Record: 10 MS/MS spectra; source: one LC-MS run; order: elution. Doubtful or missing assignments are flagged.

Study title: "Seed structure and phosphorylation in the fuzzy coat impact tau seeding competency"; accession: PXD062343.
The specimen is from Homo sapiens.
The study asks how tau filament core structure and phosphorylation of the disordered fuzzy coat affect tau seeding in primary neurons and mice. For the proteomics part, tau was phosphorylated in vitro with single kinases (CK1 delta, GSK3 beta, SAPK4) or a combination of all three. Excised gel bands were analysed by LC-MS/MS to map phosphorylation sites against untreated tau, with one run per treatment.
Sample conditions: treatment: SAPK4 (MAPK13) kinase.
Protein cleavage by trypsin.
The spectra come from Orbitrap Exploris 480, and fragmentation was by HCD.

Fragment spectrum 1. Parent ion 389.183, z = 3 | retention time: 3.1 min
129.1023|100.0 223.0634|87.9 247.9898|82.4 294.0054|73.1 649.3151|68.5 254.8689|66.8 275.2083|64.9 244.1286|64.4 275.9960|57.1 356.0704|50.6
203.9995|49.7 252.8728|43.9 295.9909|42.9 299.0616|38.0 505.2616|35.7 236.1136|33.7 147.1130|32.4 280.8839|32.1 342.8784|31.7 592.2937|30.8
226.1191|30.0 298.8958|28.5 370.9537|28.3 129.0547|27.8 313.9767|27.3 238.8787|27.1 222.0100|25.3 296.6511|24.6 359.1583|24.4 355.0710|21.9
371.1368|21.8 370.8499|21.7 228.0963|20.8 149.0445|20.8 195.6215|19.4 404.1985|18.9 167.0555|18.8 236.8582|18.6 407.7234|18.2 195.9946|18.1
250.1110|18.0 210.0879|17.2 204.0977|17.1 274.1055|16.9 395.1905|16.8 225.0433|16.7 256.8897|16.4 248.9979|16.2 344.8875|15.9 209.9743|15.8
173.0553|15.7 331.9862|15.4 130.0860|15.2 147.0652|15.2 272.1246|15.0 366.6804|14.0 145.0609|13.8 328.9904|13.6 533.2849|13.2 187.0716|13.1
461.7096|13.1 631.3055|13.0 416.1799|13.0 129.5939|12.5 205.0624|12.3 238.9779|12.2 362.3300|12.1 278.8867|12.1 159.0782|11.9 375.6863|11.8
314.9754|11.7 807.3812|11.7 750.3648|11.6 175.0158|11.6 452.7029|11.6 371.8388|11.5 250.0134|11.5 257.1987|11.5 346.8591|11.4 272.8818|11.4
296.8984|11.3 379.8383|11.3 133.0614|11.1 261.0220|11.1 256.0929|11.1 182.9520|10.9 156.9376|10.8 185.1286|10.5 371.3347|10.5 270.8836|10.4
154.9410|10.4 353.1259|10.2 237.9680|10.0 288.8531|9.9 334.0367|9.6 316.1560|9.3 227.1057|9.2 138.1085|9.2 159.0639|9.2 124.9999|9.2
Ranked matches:
* (fo)-SKDGTGSDDKK (confidence 0.40)
* SK(fo)DGTGSDDKK (confidence 0.35)
* S(fo)KDGTGSDDKK (confidence 0.15)
The peaks do not settle the modification site.
Protein: Microtubule-associated protein tau (MAPT, P10636)
Residues: 382-392
Measured neutral mass: 1164.527 Da
Peaks accounted for (top candidate):
129.1023 y1-H2O
129.5939 y2-NH3²⁺
130.0860 y1-NH3
138.1085 y2²⁺
147.1130 y1
195.6215 y3²⁺
226.1191 b2-H2O
227.1057 b2-NH3
244.1286 b2
250.1110 b5-H2O²⁺
256.0929 internal DGT-H2O
257.1987 y2-H2O
274.1055 internal DGT
275.2083 y2
296.6511 y5²⁺
316.1560 y6-H2O²⁺
359.1583 b3
366.6804 y7-H2O²⁺
375.6863 y7²⁺
395.1905 y8-H2O²⁺
404.1985 y8²⁺
416.1799 b4
452.7029 y9-H2O²⁺
461.7096 y9²⁺
505.2616 y4
592.2937 y5
631.3055 y6-H2O
649.3151 y6
750.3648 y7
807.3812 y8

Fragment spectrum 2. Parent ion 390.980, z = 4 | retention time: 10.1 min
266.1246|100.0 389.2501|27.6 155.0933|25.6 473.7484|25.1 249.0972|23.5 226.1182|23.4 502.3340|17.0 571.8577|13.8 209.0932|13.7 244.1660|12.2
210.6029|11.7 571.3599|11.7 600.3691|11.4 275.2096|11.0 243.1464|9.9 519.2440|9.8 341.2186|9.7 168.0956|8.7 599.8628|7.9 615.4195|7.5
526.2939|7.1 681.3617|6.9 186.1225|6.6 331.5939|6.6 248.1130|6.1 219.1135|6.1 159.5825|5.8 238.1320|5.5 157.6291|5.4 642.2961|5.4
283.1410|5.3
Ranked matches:
* HQPGGGK(cam)VQIINKK (confidence 0.70)
* anything else (confidence 0.30)
Measured neutral mass: 1559.891 Da
Peaks accounted for:
210.6029 b4²⁺
226.1182 internal QP
238.1320 a2
243.1464 internal GK(cam)
248.1130 b2-H2O
249.0972 b2-NH3
266.1246 b2
275.2096 y2
283.1410 internal QPG
341.2186 internal VQI
389.2501 y3
473.7484 b9²⁺
502.3340 y4
571.3599 y10²⁺
571.8577 y10²⁺ 13C
599.8628 y11²⁺
600.3691 y11²⁺ 13C
615.4195 y5

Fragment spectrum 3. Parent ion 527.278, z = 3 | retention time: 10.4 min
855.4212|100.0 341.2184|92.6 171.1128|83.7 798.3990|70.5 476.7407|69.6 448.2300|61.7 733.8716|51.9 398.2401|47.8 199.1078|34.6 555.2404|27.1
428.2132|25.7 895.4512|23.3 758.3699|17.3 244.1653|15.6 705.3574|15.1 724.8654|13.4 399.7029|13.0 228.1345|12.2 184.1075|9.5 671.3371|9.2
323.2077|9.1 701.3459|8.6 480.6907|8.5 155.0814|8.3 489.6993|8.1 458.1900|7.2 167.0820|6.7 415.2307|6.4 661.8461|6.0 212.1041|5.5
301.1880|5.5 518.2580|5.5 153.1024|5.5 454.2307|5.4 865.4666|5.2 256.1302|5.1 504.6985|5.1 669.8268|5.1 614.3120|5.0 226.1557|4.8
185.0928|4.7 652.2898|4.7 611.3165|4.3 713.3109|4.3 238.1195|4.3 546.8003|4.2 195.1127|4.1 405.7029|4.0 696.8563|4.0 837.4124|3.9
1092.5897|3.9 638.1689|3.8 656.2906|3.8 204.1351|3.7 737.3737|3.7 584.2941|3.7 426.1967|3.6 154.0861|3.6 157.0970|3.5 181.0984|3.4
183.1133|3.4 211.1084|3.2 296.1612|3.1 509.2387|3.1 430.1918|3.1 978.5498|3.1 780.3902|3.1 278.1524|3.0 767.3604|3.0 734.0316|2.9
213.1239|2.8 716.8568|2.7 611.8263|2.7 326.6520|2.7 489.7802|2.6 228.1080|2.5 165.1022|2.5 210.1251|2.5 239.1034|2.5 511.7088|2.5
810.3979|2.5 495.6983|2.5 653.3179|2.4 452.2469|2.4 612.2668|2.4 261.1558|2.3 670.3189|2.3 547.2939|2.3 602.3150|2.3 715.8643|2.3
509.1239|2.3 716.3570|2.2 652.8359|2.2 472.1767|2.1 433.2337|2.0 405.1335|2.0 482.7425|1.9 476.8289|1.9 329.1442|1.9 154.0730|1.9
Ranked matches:
* IGSTENLKH(cam)QPGGGK (confidence 0.65)
* IGSTENLK(cam)HQPGGGK (confidence 0.05)
* anything else (confidence 0.30)
The peaks do not settle the modification site.
Measured neutral mass: 1578.812 Da
Peaks accounted for (top candidate):
153.1024 b2-H2O
171.1128 b2
204.1351 y2
212.1041 internal PGG
261.1558 y3
415.2307 y5
433.2337 y8²⁺
489.7802 y9²⁺
546.8003 y10²⁺
602.3150 y11-H2O²⁺
611.3165 y11²⁺
652.8359 y12-H2O²⁺
661.8461 y12²⁺
696.8563 y13-NH3²⁺
705.3574 y13²⁺
724.8654 y14-H2O²⁺
733.8716 y14²⁺
737.3737 y7
865.4666 y8
978.5498 y9
1092.5897 y10

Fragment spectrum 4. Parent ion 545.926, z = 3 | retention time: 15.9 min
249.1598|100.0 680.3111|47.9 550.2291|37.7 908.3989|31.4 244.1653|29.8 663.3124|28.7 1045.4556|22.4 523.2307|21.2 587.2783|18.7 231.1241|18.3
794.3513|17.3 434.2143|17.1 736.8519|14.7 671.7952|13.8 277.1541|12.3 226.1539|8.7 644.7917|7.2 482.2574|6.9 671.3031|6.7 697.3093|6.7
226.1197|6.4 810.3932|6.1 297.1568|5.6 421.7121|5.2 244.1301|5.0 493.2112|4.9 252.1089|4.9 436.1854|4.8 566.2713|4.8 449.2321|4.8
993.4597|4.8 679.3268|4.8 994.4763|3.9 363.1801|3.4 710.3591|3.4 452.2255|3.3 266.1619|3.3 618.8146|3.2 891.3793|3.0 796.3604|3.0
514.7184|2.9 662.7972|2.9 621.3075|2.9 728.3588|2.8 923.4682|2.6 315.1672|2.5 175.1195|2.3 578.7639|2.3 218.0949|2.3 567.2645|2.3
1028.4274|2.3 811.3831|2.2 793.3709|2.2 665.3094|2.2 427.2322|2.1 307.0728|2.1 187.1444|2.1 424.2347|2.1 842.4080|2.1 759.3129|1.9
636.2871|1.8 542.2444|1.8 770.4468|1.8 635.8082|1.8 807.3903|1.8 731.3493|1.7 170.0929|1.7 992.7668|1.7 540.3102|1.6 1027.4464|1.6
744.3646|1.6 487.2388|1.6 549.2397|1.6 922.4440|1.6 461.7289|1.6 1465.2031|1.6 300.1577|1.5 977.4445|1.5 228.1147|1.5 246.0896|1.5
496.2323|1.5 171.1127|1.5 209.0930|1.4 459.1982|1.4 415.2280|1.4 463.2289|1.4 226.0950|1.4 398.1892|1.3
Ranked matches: none found
Measured neutral mass: 1634.756 Da

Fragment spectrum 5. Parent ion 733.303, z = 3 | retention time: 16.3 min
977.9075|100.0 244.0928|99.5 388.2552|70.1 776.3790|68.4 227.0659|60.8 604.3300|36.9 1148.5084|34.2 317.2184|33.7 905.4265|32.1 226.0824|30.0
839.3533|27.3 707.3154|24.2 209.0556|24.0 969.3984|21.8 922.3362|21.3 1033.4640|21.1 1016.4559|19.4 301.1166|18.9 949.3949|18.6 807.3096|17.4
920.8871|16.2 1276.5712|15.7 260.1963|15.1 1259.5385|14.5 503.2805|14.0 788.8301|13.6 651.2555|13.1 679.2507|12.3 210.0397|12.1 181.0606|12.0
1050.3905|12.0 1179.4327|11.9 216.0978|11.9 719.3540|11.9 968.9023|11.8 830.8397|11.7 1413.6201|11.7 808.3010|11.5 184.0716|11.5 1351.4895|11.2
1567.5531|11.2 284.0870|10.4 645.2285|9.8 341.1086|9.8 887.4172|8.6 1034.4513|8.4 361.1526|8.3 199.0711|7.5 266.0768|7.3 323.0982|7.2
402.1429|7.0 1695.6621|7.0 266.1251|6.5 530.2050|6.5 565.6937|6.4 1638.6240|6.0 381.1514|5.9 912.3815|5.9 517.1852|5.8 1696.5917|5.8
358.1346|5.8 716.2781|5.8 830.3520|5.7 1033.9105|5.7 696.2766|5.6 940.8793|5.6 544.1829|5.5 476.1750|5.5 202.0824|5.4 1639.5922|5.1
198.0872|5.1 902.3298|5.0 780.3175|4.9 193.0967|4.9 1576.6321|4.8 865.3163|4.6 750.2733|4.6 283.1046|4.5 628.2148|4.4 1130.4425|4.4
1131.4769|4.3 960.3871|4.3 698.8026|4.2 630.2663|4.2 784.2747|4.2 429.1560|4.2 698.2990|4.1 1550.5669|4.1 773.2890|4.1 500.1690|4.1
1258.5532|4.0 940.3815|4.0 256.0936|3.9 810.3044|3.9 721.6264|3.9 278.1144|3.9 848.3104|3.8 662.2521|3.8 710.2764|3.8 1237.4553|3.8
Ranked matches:
* DQGGYTM(diox)HQDQEGDTDAGLK (confidence 0.90)
Intensity explained: 74%
Protein: Microtubule-associated protein tau (MAPT, P10636)
Residues: 25-44
Measured neutral mass: 2196.887 Da
Peaks accounted for:
216.0978 a2
226.0824 b2-H2O
227.0659 b2-NH3
244.0928 b2
260.1963 y2
266.1251 internal HQ
278.1144 internal GGY
283.1046 b3-H2O
284.0870 b3-NH3
301.1166 b3
317.2184 y3
341.1086 b4-NH3
358.1346 b4
381.1514 internal HQD
388.2552 y4
402.1429 internal TM(diox)H
429.1560 internal M(diox)HQ
503.2805 y5
517.1852 b9-NH3²⁺
530.2050 internal TM(diox)HQ
544.1829 internal M(diox)HQD
604.3300 y6
630.2663 y12-NH3²⁺
698.8026 y13-NH3²⁺
707.3154 y13²⁺
719.3540 y7
776.3790 y8
780.3175 y14-NH3²⁺
788.8301 y14²⁺
830.3520 y15-H2O²⁺
830.8397 y15-NH3²⁺
839.3533 y15²⁺
848.3104 b15²⁺
887.4172 y9-H2O
905.4265 y9
912.3815 y16-NH3²⁺
920.8871 y16²⁺
922.3362 b8
940.3815 y17-H2O²⁺
940.8793 y17-NH3²⁺
949.3949 y17²⁺
968.9023 y18-H2O²⁺
969.3984 y18-NH3²⁺
977.9075 y18²⁺
1016.4559 y10-NH3
1050.3905 b9
1131.4769 y11-NH3
1148.5084 y11
1258.5532 y12-H2O
1259.5385 y12-NH3
1276.5712 y12
1413.6201 y13

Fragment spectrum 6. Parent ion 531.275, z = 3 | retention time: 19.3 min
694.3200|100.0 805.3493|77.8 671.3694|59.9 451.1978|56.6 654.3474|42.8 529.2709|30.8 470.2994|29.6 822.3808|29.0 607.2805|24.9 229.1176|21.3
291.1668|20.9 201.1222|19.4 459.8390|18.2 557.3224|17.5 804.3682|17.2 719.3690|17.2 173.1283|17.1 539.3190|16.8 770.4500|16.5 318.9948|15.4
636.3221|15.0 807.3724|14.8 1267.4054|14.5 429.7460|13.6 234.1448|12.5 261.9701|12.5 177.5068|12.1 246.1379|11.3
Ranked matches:
* KLDLSNVQSK(fo)C(cam)GSK (confidence 0.90)
Intensity explained: 77%
Protein: Microtubule-associated protein tau (MAPT, P10636)
Residues: 598-611
Measured neutral mass: 1590.803 Da
Peaks accounted for:
173.1283 internal LS-CO
201.1222 internal LS
229.1176 internal LD
234.1448 y2
291.1668 y3
451.1978 y4
470.2994 b4
539.3190 b5-H2O
557.3224 b5
607.2805 y5
654.3474 b6-NH3
671.3694 b6
694.3200 y6
770.4500 b7
804.3682 y7-H2O
805.3493 y7-NH3
822.3808 y7

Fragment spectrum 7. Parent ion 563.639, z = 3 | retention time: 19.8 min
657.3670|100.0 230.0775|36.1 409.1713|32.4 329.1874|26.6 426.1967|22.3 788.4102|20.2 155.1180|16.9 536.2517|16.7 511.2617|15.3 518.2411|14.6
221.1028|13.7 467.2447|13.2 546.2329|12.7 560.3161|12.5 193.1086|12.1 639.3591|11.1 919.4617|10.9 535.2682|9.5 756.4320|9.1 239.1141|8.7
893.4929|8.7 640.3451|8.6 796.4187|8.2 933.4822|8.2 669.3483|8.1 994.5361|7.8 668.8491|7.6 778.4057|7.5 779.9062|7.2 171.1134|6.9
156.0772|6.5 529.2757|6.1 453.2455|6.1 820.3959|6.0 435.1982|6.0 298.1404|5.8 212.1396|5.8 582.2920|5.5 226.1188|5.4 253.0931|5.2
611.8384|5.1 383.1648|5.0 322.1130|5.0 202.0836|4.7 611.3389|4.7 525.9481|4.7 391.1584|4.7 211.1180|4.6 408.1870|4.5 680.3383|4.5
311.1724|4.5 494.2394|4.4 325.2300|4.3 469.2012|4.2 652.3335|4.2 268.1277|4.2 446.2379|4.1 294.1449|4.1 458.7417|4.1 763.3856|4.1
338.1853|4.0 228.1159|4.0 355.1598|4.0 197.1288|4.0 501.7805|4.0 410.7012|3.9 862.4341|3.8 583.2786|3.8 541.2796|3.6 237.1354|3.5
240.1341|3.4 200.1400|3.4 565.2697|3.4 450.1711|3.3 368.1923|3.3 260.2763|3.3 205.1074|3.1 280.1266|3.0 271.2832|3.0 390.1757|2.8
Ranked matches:
* IGS(-h2o)LDNITHVPGGGNKK (confidence 0.85)
* anything else (confidence 0.15)
Intensity explained: 47%
Protein: Microtubule-associated protein tau (MAPT, P10636)
Residues: 671-687
Measured neutral mass: 1687.895 Da
Peaks accounted for:
171.1134 b2
212.1396 a3
240.1341 b3
280.1266 internal S(-h2o)LD-H2O
298.1404 internal S(-h2o)LD
311.1724 internal VPGG
329.1874 y7²⁺
355.1598 internal GS(-h2o)LD
383.1648 internal PGGGN
467.2447 b9²⁺
511.2617 internal PGGGNK
525.9481 y16³⁺
560.3161 y6
565.2697 b6-NH3
582.2920 b6
611.3389 y12²⁺
611.8384 y12²⁺ 13C
640.3451 y7-NH3
657.3670 y7
668.8491 y13²⁺
669.3483 y13²⁺ 13C
756.4320 y8
763.3856 b16-NH3²⁺
778.4057 b8-H2O
779.9062 y16-NH3²⁺
788.4102 y16²⁺
796.4187 b8
893.4929 y9
933.4822 b9
994.5361 y10

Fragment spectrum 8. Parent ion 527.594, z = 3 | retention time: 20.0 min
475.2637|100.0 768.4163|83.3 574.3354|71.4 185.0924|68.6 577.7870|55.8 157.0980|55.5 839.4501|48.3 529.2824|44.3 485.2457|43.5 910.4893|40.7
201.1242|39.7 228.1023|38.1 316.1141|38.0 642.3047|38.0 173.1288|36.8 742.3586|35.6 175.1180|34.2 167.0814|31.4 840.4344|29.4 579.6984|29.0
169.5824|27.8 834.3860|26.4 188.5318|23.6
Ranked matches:
* PSLEDEAAGHVTQAR (confidence 0.99)
Intensity explained: 75%
Measured neutral mass: 1579.760 Da
Peptide ends: one end was not made by the enzyme
Peaks accounted for:
157.0980 a2
167.0814 b2-H2O
173.1288 internal SL-CO
175.1180 y1
185.0924 b2
201.1242 internal SL
316.1141 internal DEA
475.2637 y4
574.3354 y5
577.7870 y11²⁺
642.3047 y12²⁺
742.3586 y14²⁺
768.4163 y7
839.4501 y8
910.4893 y9

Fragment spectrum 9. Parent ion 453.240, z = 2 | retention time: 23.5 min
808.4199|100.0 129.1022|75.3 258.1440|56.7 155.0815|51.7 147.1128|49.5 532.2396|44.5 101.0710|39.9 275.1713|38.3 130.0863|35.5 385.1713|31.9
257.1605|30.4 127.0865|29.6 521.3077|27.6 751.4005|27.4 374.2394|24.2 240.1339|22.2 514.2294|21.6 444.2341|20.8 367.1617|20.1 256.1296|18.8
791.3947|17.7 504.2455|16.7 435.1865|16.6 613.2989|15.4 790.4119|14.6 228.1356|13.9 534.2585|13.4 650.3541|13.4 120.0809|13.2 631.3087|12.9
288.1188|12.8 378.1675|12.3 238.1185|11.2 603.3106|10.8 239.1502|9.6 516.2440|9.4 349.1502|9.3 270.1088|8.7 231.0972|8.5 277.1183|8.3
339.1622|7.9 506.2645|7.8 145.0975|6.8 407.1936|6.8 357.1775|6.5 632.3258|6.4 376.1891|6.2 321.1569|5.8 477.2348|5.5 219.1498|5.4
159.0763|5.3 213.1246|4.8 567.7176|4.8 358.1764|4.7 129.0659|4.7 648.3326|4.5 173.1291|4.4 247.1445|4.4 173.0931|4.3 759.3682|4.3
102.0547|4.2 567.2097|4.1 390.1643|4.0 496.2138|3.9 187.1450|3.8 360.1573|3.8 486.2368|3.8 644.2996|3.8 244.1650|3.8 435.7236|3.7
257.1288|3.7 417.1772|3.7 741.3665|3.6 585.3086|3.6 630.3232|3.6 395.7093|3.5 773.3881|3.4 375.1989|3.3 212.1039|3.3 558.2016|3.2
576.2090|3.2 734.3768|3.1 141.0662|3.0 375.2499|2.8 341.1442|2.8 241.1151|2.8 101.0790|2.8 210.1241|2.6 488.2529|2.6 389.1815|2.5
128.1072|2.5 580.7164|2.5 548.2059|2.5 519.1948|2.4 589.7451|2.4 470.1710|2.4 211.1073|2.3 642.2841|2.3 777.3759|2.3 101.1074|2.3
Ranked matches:
* PGTEFVQK (confidence 0.99)
Intensity explained: 81%
Protein: Mitogen-activated protein kinase 13 (MAPK13, O15264)
Residues: 242-249
Measured neutral mass: 904.465 Da
Peptide ends: one end was not made by the enzyme
Peaks accounted for:
101.0710 Imm-Q
101.1074 Imm-K
102.0547 Imm-E
120.0809 Imm-F
127.0865 a2
129.1022 y1-H2O
130.0863 y1-NH3
141.0662 internal GT-H2O
147.1128 y1
155.0815 b2
159.0763 internal GT
219.1498 internal FV-CO
228.1356 a3
231.0972 internal TE
238.1185 b3-H2O
247.1445 internal FV
256.1296 b3
257.1605 y2-H2O
258.1440 y2-NH3
270.1088 internal GTE-H2O
275.1713 y2
277.1183 internal EF
288.1188 internal GTE
357.1775 a4
358.1764 internal EFV-H2O
360.1573 internal TEF-H2O
367.1617 b4-H2O
374.2394 y3
376.1891 internal EFV
378.1675 internal TEF
385.1713 b4
395.7093 y7-H2O²⁺
435.1865 internal GTEF
444.2341 p-H2O²⁺
477.2348 internal TEFV
504.2455 a5
514.2294 b5-H2O
521.3077 y4
532.2396 b5
603.3106 a6
613.2989 b6-H2O
631.3087 b6
650.3541 y5
734.3768 y6-NH3
751.4005 y6
759.3682 b7
790.4119 y7-H2O
791.3947 y7-NH3
808.4199 y7

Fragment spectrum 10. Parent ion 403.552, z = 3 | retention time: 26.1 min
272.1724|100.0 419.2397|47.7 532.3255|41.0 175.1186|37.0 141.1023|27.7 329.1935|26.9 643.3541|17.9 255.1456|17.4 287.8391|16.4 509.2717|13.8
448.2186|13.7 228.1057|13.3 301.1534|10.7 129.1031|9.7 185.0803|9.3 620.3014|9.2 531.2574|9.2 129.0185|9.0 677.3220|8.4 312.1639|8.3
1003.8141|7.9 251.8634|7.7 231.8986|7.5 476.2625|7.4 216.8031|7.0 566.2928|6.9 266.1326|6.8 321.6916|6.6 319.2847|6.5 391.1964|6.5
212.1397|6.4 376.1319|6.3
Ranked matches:
* KD(cam)FTQLFPR (confidence 0.50)
* (cam)-KDFTQLFPR (confidence 0.15)
* K(cam)DFTQLFPR (confidence 0.05)
* anything else (confidence 0.30)
The peaks do not settle the modification site.
Measured neutral mass: 1207.634 Da
Peaks accounted for (top candidate):
175.1186 y1
255.1456 y2-NH3
266.1326 b4-H2O²⁺
272.1724 y2
301.1534 b2
419.2397 y3
448.2186 b3
531.2574 b4-H2O
532.3255 y4
643.3541 y5-NH3
677.3220 b5